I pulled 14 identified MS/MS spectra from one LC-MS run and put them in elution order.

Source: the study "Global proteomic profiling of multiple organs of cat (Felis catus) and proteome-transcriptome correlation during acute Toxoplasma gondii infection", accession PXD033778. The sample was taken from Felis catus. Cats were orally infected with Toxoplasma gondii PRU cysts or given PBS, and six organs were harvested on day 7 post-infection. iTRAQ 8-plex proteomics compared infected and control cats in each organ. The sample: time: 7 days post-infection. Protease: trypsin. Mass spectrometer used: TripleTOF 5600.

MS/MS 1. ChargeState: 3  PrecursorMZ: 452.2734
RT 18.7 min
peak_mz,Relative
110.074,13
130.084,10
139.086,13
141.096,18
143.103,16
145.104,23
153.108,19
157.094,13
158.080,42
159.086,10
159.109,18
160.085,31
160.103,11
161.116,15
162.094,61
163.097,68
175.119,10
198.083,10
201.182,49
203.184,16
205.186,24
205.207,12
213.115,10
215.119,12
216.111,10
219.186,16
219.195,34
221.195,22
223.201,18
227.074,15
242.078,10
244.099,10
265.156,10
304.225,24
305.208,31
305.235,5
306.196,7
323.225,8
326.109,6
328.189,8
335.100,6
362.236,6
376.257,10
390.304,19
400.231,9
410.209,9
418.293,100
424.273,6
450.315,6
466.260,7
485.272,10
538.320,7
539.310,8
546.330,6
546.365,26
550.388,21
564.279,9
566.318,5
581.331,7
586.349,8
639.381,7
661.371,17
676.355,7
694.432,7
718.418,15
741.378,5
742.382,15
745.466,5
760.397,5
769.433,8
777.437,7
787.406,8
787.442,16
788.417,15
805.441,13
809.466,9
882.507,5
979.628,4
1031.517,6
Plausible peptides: {"(+304.21)-LQDGSVK(+304.21)": "strong, 85%", "anything else": "very weak, 15%"}
Mass error: -6.9 ppm
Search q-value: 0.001
Interpreted peaks: 550.39 is y2, 694.43 is y4, 809.47 is y5, 418.29 is b1, 546.37 is b2, 661.37 is b3, 805.44 is b5, 788.42 is b5-NH3, 390.30 is a1, 777.44 is a5

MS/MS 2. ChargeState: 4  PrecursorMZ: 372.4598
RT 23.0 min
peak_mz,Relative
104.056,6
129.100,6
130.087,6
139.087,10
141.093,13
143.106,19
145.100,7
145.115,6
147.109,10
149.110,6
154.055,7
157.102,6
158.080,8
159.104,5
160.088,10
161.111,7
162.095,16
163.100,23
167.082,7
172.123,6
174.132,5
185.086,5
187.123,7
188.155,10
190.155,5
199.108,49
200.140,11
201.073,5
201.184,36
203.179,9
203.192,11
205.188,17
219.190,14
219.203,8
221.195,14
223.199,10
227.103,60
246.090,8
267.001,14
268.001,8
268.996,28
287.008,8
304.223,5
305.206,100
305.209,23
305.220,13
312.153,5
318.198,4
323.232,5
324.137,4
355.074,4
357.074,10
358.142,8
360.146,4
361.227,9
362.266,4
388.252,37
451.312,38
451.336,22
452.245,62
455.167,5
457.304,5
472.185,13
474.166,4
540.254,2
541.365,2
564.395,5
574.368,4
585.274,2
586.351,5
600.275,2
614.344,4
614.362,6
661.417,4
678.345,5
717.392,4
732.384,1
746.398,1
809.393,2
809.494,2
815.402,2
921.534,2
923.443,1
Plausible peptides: {"(+304.21)-M(+15.99)PEMNIK(+304.21)": "strong, 90%"}
Mass error: -2.9 ppm
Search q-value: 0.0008
Interpreted peaks: 451.31 is y1, 564.40 is y2, 809.49 is y4, 452.25 is b1, 678.35 is b3, 809.39 is b4, 923.44 is b5, 661.42 is y3-NH3, 614.34 is b3-CH4SO

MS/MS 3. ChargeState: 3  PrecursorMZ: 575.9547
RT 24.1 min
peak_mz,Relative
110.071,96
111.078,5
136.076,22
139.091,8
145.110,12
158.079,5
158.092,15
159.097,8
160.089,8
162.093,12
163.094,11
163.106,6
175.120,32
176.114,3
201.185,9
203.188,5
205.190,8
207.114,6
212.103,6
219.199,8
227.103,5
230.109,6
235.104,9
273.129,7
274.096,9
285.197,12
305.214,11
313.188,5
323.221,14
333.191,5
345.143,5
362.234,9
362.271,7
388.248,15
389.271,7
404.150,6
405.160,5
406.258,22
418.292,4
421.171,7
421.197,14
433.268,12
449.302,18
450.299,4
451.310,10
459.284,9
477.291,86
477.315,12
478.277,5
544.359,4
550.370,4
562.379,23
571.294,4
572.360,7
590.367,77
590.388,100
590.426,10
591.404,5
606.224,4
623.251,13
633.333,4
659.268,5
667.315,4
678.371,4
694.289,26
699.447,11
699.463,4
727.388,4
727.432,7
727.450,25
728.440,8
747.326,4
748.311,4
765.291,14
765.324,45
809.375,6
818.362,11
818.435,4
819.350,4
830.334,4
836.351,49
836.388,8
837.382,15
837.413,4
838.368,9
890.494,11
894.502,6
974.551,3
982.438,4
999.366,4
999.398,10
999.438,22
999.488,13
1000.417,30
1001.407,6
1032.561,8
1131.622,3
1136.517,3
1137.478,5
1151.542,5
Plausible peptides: {"(+304.21)-TALHYAAASDMDR": "very strong, 99%"}
Mass error: -2.1 ppm
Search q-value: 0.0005
Interpreted peaks: 175.12 is y1, 623.25 is y5, 694.29 is y6, 765.32 is y7, 836.35 is y8, 999.44 is y9, 406.26 is b1, 477.29 is b2, 590.39 is b3, 727.43 is b4, 890.49 is b5, 1032.56 is b7, 158.09 is y1-NH3, 606.22 is y5-NH3, 818.36 is y8-H2O, 459.28 is b2-H2O, 572.36 is b3-H2O, 449.30 is a2, 562.38 is a3, 699.45 is a4, 345.14 is internal-AASD, 110.07 is imm. H, 136.08 is imm. Y, 305.21 is intact tag

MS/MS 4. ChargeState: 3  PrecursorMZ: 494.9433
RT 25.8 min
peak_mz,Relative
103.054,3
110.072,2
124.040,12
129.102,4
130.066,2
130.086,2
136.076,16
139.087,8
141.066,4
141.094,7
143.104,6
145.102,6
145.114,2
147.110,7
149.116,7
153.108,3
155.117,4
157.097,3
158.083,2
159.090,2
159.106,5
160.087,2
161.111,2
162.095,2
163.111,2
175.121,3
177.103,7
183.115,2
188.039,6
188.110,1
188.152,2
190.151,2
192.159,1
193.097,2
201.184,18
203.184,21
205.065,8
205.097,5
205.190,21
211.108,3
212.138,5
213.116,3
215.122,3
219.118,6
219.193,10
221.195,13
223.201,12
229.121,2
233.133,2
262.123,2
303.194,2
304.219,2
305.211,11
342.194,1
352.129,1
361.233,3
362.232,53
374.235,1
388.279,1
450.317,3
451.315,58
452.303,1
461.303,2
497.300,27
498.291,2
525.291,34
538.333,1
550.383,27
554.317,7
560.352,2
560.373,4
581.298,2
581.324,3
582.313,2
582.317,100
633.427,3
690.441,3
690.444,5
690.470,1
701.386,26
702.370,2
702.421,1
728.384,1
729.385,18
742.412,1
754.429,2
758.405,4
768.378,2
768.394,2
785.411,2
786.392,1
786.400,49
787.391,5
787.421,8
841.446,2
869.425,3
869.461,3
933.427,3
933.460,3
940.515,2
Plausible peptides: {"(+304.21)-GYGFGM(+15.99)VK(+304.21)": "very strong, 99%"}
Mass error: -5.5 ppm
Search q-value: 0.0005
Interpreted peaks: 451.32 is y1, 550.38 is y2, 754.43 is y4, 362.23 is b1, 525.29 is b2, 582.32 is b3, 729.39 is b4, 786.40 is b5, 933.46 is b6, 690.44 is y4-CH4SO, 768.39 is b5-H2O, 497.30 is a2, 554.32 is a3, 701.39 is a4, 758.41 is a5, 177.10 is internal-GF-CO, 205.07 is internal-GM(+15.99), 205.10 is internal-GF, 352.13 is internal-FGM(+15.99), 136.08 is imm. Y, 305.21 is intact tag

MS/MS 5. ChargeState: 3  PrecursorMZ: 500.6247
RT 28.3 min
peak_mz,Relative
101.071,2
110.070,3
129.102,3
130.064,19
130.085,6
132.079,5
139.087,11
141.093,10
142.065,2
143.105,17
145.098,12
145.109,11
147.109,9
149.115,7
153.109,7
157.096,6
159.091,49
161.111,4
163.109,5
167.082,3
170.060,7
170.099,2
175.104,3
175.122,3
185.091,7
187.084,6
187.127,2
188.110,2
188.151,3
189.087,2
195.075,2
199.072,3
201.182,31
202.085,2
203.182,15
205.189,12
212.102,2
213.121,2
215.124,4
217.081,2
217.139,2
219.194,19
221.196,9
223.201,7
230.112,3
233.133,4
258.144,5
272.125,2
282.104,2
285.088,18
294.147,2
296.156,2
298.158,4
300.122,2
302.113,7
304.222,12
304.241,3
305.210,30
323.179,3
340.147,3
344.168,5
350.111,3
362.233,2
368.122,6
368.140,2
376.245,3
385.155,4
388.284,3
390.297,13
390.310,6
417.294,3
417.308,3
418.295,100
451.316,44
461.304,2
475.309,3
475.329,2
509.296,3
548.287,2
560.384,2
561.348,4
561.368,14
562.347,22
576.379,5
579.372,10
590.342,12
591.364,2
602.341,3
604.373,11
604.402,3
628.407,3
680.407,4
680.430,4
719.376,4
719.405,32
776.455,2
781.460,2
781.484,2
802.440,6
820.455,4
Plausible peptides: {"(+304.21)-IWDTTQK(+304.21)": "very strong, 99%"}
Mass error: -5.5 ppm
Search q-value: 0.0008
Interpreted peaks: 451.32 is y1, 579.37 is y2, 680.43 is y3, 781.48 is y4, 418.30 is b1, 604.37 is b2, 719.41 is b3, 820.46 is b4, 561.37 is y2-H2O, 562.35 is y2-NH3, 802.44 is b4-H2O, 390.30 is a1, 576.38 is a2, 101.07 is imm. Q, 159.09 is imm. W, 305.21 is intact tag

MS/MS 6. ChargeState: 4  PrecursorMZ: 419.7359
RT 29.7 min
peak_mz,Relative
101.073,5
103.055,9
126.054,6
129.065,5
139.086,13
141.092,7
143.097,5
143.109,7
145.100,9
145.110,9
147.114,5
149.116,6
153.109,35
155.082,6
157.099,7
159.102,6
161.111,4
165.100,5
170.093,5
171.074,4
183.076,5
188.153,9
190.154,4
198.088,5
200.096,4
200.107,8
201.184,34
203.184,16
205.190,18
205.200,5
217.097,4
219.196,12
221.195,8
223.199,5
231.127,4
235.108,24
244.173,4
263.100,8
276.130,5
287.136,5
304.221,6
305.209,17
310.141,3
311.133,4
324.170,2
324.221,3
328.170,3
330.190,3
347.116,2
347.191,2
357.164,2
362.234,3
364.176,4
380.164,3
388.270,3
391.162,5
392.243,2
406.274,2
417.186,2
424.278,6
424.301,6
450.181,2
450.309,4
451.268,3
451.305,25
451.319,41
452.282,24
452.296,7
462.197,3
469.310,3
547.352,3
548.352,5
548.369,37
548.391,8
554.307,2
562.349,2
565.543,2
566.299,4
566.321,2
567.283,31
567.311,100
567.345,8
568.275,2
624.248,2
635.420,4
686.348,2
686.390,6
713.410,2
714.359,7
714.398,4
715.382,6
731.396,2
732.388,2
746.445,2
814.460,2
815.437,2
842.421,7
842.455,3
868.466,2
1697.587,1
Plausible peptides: {"(+304.21)-FDFQAQSPK(+304.21)": "very strong, 99%"}
Mass error: -2.7 ppm
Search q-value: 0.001
Interpreted peaks: 451.32 is y1, 548.37 is y2, 452.28 is b1, 567.31 is b2, 746.45 is y4-NH3, 686.39 is a3, 287.14 is internal-AQS, 391.16 is internal-DFQ, 462.20 is internal-DFQA

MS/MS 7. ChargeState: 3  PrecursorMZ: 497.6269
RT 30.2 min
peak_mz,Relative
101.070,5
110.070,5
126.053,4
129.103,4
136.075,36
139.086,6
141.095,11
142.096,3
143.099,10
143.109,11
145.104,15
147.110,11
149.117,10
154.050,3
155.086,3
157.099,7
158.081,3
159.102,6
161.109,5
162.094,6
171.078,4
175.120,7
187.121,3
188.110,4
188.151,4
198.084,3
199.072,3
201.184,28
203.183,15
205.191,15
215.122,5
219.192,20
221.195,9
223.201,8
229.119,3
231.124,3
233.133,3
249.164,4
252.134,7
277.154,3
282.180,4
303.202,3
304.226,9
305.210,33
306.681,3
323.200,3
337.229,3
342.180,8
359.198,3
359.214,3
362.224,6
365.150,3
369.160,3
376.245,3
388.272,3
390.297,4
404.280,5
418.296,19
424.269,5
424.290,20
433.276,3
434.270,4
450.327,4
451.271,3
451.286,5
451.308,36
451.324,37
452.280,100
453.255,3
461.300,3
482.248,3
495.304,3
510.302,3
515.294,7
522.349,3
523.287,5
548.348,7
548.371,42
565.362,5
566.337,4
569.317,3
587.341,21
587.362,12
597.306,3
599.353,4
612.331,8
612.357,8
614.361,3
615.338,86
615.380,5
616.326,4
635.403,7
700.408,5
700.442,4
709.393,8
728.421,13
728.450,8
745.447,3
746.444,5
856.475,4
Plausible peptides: {"(+304.21)-FYLQSPK(+304.21)": "very strong, 99%"}
Mass error: -11.1 ppm
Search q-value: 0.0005
Interpreted peaks: 451.32 is y1, 548.37 is y2, 635.40 is y3, 452.28 is b1, 615.34 is b2, 728.42 is b3, 856.48 is b4, 745.45 is y4-H2O, 746.44 is y4-NH3, 424.29 is a1, 587.34 is a2, 700.44 is a3, 277.15 is internal-YL, 101.07 is imm. Q, 136.08 is imm. Y, 305.21 is intact tag

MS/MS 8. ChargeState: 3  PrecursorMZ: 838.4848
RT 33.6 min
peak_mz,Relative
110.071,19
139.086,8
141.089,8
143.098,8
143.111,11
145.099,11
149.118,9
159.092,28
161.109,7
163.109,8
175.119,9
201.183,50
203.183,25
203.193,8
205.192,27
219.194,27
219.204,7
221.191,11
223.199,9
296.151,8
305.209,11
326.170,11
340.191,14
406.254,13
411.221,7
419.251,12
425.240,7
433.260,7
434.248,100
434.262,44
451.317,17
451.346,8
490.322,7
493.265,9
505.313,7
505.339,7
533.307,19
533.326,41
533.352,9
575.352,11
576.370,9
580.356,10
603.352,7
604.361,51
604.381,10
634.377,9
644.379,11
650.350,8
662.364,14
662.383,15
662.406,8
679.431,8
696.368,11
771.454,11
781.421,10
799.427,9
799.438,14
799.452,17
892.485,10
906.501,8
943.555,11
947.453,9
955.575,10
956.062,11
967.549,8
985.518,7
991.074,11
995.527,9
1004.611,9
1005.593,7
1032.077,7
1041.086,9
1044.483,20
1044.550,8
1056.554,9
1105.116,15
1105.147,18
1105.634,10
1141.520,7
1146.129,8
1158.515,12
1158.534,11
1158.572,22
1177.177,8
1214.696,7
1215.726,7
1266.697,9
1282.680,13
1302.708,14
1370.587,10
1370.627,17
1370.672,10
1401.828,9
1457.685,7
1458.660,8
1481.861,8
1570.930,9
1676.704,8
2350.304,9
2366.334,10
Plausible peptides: {"(+304.21)-EVAPLEAERPLPVEVEK(+304.21)": "very strong, 99%"}
Mass error: -1.4 ppm
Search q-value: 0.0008
Interpreted peaks: 451.32 is y1, 580.36 is y2, 679.43 is y3, 1004.61 is y6, 1570.93 is y11, 991.07 is y15++, 434.26 is b1, 533.33 is b2, 604.36 is b3, 943.56 is b6, 967.55 is b15++, 1032.08 is b16++, 662.41 is y3-NH3, 1481.86 is y10-H2O, 1282.68 is b9-NH3, 406.25 is a1, 505.34 is a2, 576.37 is a3, 326.17 is internal-PVE, 340.19 is internal-PLE, 425.24 is internal-PVEV, 696.37 is internal-PLEAER

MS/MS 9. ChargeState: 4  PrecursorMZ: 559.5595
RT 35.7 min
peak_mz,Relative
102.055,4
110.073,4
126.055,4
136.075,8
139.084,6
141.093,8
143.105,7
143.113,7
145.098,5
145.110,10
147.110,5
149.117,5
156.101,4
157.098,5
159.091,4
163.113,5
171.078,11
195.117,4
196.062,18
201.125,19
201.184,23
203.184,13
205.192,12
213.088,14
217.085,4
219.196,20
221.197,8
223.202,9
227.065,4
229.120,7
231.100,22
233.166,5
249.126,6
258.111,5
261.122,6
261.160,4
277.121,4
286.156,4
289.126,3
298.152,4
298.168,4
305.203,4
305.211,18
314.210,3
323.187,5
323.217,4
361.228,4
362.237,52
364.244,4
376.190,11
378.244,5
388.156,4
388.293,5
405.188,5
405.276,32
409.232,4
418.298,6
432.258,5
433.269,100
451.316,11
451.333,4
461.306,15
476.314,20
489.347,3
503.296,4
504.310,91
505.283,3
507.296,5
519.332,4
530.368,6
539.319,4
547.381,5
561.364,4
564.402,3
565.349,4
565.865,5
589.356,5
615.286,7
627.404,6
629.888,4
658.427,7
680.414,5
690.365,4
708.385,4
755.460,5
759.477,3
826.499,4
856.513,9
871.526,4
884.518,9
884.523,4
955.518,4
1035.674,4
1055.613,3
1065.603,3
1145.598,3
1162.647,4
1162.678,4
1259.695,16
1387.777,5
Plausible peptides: {"(+304.21)-GAAPPK(+304.21)QEFLDIEDP": "strong, 90%"}
Mass error: +2.0 ppm
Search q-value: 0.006
Interpreted peaks: 231.10 is y2, 362.24 is b1, 433.27 is b2, 504.31 is b3, 565.87 is b6++, 629.89 is b7++, 213.09 is y2-H2O, 680.41 is b5-H2O, 405.28 is a2, 476.31 is a3, 376.19 is internal-FLD, 658.43 is internal-PK(+304.21)Q, 884.52 is internal-PPK(+304.21)QE, 102.06 is imm. E, 305.21 is intact tag

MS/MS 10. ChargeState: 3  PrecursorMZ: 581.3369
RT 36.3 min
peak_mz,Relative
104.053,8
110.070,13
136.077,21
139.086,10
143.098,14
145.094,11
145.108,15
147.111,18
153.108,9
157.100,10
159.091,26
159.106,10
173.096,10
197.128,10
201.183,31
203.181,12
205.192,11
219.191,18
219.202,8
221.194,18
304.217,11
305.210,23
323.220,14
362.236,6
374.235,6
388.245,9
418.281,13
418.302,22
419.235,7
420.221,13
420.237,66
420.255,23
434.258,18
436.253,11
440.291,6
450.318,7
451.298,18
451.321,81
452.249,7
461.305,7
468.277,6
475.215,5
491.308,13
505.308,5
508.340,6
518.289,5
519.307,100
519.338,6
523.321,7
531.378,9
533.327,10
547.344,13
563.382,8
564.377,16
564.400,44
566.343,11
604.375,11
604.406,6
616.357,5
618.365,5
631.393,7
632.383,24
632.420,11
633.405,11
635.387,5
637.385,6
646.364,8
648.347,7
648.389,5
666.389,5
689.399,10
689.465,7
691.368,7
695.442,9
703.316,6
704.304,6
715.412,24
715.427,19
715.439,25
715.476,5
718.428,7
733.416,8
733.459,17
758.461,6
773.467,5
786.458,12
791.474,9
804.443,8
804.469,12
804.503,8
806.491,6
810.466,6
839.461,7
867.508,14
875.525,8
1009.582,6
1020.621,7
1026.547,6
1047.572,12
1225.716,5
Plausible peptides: {"(+304.21)-DVITAAGDMLK(+304.21)": "very strong, 99%"}
Mass error: -1.0 ppm
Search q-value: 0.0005
Interpreted peaks: 451.32 is y1, 564.40 is y2, 695.44 is y3, 810.47 is y4, 867.51 is y5, 1009.58 is y7, 420.24 is b1, 519.31 is b2, 632.38 is b3, 804.47 is b5, 875.53 is b6, 1047.57 is b8, 715.43 is b4-H2O, 786.46 is b5-H2O, 491.31 is a2, 604.41 is a3, 104.05 is imm. M, 305.21 is intact tag

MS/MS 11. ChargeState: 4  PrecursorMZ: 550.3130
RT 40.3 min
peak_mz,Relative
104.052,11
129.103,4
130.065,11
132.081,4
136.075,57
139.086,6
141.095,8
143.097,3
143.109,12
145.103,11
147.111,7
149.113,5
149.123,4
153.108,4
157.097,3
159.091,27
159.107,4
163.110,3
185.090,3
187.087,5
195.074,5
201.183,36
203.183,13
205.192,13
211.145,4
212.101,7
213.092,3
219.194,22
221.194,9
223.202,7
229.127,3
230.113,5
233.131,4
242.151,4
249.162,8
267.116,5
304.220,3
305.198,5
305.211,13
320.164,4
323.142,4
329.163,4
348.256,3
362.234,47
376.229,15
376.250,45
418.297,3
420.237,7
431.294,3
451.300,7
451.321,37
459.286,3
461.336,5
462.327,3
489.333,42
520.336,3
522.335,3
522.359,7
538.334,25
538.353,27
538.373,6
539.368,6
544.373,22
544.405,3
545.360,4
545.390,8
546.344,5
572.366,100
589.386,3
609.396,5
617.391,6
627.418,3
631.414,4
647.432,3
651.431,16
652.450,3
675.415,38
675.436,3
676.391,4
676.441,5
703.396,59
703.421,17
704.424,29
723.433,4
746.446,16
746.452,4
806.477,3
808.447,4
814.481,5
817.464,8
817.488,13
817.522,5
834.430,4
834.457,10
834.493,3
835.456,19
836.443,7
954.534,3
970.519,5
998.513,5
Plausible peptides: {"(+304.21)-AIWAALQTQTSNSAK(+304.21)": "very strong, 99%"}
Mass error: -4.0 ppm
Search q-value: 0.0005
Interpreted peaks: 451.32 is y1, 522.36 is y2, 609.40 is y3, 305.20 is y3++, 723.43 is y4, 376.25 is b1, 489.33 is b2, 675.42 is b3, 746.45 is b4, 817.49 is b5, 348.26 is a1, 461.34 is a2, 329.16 is internal-WAA, 159.09 is imm. W, 305.21 is intact tag

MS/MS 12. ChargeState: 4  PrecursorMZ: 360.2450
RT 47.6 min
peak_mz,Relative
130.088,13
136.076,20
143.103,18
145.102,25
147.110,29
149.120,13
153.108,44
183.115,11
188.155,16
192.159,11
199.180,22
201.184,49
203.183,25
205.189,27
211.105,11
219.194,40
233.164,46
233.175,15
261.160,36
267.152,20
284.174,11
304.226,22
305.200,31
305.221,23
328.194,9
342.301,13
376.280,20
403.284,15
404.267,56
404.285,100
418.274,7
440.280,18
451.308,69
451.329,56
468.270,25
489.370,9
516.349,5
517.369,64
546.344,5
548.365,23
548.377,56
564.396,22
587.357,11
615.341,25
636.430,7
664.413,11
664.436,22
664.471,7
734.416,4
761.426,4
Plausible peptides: {"(+304.21)-VLFLIPK(+304.21)": "strong, 90%"}
Mass error: -5.0 ppm
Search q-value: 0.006
Interpreted peaks: 548.37 is y2, 404.29 is b1, 517.37 is b2, 664.44 is b3, 376.28 is a1, 489.37 is a2, 636.43 is a3

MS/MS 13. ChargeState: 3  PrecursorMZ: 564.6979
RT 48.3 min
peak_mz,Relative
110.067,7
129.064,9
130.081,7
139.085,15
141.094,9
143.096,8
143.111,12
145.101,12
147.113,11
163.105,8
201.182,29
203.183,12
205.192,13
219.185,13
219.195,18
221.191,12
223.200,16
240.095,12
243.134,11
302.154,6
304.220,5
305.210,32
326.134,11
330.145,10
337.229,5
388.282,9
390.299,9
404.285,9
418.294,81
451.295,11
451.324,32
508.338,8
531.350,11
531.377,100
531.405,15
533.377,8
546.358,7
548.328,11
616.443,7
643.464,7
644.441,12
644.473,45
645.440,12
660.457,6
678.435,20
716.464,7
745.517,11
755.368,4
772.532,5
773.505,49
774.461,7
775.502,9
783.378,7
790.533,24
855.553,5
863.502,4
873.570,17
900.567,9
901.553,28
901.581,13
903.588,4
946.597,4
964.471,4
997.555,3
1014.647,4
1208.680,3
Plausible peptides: {"(+304.21)-LLLEQILNK(+304.21)": "very strong, 99%"}
Mass error: -5.2 ppm
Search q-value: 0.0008
Interpreted peaks: 451.32 is y1, 678.44 is y3, 418.29 is b1, 531.38 is b2, 644.47 is b3, 773.51 is b4, 901.55 is b5, 1014.65 is b6, 548.33 is y2-NH3, 390.30 is a1, 873.57 is a5, 243.13 is internal-LE, 305.21 is intact tag

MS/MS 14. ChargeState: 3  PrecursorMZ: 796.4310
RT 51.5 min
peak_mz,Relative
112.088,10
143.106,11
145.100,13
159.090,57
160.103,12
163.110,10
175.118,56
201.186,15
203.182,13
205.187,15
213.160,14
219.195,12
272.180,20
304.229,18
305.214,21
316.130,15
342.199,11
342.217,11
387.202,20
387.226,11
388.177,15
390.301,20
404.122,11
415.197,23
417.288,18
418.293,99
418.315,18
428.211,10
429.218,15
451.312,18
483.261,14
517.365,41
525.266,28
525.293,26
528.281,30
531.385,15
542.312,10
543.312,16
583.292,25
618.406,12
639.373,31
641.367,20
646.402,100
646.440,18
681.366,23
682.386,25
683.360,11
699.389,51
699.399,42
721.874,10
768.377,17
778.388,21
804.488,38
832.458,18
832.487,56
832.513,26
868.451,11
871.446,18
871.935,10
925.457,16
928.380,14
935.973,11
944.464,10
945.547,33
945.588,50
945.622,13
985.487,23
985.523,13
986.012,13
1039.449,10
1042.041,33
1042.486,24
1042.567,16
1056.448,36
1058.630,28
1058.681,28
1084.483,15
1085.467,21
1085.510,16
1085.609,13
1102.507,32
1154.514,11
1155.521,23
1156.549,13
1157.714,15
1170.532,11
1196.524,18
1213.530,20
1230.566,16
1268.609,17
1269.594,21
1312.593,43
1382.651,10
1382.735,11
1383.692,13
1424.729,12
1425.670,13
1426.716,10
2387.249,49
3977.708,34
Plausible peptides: {"(+304.21)-LVEWIIVQC(+57.02)GADVGRPDR": "very strong, 99%"}
Mass error: -0.9 ppm
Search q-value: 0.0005
Interpreted peaks: 175.12 is y1, 387.20 is y3, 699.39 is y6, 1102.51 is y10, 1230.57 is y11, 721.87 is y13++, 871.45 is y15++, 935.97 is y16++, 985.49 is y17++, 418.29 is b1, 517.37 is b2, 646.40 is b3, 832.49 is b4, 945.59 is b5, 1157.71 is b7, 525.29 is y4-H2O, 583.29 is y5-NH3, 681.37 is y6-H2O, 925.46 is y9-NH3, 1084.48 is y10-H2O, 1085.47 is y10-NH3, 1213.53 is y11-NH3, 1312.59 is y12-NH3, 1424.73 is y13-H2O, 1425.67 is y13-NH3, 390.30 is a1, 618.41 is a3, 804.49 is a4, 213.16 is internal-IV, 316.13 is internal-EW, 404.12 is internal-C(+57.02)GAD, 415.20 is internal-VEW, 528.28 is internal-VEWI, 112.09 is imm. R-NH3, 159.09 is imm. W, 305.21 is intact tag